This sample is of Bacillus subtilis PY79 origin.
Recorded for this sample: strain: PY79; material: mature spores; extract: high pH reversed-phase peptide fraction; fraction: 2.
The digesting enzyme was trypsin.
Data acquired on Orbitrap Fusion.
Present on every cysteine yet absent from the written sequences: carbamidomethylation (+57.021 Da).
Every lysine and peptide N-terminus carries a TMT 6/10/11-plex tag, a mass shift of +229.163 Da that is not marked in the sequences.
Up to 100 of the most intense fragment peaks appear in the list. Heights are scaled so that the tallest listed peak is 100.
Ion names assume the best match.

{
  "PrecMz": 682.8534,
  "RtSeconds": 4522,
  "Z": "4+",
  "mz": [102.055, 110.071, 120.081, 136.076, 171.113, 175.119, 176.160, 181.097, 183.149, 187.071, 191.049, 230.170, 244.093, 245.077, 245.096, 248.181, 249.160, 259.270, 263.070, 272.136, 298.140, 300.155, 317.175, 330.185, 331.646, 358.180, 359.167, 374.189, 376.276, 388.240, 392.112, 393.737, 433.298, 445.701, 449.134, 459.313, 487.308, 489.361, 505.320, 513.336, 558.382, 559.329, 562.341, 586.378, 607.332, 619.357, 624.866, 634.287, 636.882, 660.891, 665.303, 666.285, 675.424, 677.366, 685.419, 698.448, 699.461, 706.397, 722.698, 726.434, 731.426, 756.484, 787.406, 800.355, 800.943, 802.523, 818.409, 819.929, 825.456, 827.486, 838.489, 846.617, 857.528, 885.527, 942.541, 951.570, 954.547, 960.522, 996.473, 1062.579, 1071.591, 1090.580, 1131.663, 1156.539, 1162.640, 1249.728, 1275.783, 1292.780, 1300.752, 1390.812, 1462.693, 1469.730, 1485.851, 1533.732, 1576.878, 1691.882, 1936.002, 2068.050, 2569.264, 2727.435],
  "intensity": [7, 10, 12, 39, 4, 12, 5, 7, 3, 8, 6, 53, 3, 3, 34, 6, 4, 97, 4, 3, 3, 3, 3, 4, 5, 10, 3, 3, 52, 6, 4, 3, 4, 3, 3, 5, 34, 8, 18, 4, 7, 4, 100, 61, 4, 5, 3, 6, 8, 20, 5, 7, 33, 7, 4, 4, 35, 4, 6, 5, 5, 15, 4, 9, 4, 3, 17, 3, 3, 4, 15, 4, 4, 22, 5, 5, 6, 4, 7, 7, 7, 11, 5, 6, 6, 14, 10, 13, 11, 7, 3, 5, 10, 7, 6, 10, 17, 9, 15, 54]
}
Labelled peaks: {"imm. E": 102.055, "imm. Y": 136.076, "tag ion": 230.170, "GEG internal": 244.093, "EAP internal": 298.140, "IGE internal": 300.155, "PM(ox)L internal": 358.180, "y1": 376.276, "b2": 388.240, "EM(ox)D internal": 392.112, "GEM(ox)D internal": 449.134, "a3": 459.313, "b3": 487.308, "y2": 505.320, "a4": 558.382, "y3": 562.341, "b4": 586.378, "y4": 675.424, "b5": 699.461, "b6": 756.484, "y5": 838.489, "a7": 857.528, "b7": 885.527, "b8": 942.541, "y6": 951.570, "b9": 1071.591, "y8-CH4SO": 1131.663, "b12": 1462.693, "b13-CH4SO": 1469.730, "b13": 1533.732}
Putative IDs:
1. GTVVIGEGEM(ox)DEAPM(ox)LYIGEK | 99%
Modified residues: oxidation on M10 and oxidation on M15 | Monoisotopic mass: 2727.3753 Da | Intensity explained: 47% | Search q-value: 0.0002 | Source protein: Fructose-1,6-bisphosphatase class 2 (glpX, Q03224) | Order not shown by the fragments: G1-T2, M10-E12, P14-M15